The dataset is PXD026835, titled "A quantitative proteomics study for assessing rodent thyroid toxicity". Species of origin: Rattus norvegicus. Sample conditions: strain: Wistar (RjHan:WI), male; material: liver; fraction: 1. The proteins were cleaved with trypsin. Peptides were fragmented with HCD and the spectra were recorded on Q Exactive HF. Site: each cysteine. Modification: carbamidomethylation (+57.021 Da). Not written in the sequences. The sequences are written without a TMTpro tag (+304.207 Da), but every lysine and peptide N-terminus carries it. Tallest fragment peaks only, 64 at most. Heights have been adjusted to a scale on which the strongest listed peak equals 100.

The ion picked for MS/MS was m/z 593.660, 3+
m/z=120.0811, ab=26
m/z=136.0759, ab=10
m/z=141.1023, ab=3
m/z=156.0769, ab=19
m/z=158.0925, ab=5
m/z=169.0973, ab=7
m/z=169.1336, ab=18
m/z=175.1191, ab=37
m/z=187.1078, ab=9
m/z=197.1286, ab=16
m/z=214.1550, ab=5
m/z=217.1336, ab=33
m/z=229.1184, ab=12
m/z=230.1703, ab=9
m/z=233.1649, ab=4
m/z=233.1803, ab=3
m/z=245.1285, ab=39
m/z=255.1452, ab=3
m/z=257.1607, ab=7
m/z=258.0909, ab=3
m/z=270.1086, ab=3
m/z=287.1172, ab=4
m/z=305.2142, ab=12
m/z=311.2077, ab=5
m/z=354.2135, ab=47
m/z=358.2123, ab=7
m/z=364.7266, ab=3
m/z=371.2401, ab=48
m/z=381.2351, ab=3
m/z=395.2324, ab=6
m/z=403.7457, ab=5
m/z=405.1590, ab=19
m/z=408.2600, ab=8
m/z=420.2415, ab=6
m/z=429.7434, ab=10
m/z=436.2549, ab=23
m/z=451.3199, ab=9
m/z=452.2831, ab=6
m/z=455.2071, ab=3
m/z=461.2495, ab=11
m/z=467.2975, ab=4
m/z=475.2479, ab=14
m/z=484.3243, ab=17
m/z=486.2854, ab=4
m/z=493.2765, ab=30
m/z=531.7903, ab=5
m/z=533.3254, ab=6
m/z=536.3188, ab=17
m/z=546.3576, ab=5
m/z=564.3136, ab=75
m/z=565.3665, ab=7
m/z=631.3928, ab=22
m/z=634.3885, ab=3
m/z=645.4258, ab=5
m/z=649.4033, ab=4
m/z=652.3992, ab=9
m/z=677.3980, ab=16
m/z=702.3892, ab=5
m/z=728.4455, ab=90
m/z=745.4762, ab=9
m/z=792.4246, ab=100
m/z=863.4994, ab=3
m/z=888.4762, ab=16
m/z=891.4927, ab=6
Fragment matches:
m/z 120.0811: Imm-F
m/z 158.0925: y1-NH3
m/z 169.1336: internal PV-CO
m/z 175.1191: y1
m/z 197.1286: internal PV
m/z 217.1336: internal PF-CO
m/z 229.1184: internal LD
m/z 245.1285: internal PF
m/z 257.1607: y2-NH3
m/z 258.0909: internal CP
m/z 305.2142: whole tag
m/z 354.2135: y3-NH3
m/z 358.2123: internal PFI
m/z 364.7266: y6++
m/z 371.2401: y3
m/z 405.1590: internal CPF
m/z 408.2600: a1
m/z 436.2549: b1
m/z 467.2975: y4-NH3
m/z 484.3243: y4
m/z 493.2765: b2
m/z 536.3188: a3
m/z 564.3136: b3
m/z 631.3928: y5
m/z 649.4033: a4
m/z 677.3980: b4
m/z 728.4455: y6
m/z 792.4246: b5
m/z 863.4994: a6
m/z 888.4762: y7
m/z 891.4927: b6
Best candidate: MGALDVCPFIPVR
Probability: 99%
Molecular formula: C74[13C]7H132N18[15N]2O20S2; Theoretical neutral mass: 1777.9544 Da; Share of listed intensity explained: 78%; Cleavages seen: 11 of 12; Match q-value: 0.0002; Species: Rattus norvegicus; Measured neutral mass: 1777.958 Da